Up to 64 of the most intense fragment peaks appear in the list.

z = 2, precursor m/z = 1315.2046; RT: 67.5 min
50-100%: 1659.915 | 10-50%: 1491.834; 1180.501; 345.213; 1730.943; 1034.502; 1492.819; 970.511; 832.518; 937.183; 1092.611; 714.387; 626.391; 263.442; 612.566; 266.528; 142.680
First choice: GQLEQPVFAPAPGQVQDIQPALPTK
Conf.: about even
Interpreted peaks: 1659.915: y16 | 1491.834: y14 | 345.213: y3 | 1730.943: y17 | 970.511: b9 | 1092.611: y10-18 | 626.391: y6

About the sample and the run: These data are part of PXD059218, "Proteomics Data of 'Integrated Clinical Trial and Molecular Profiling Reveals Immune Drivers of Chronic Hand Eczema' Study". The sample was prepared from Homo sapiens. Recorded for this sample: material: skin. Peptides were produced with trypsin as the protease. Acquisition details: instrument Orbitrap Exploris 480, fragmentation HCD.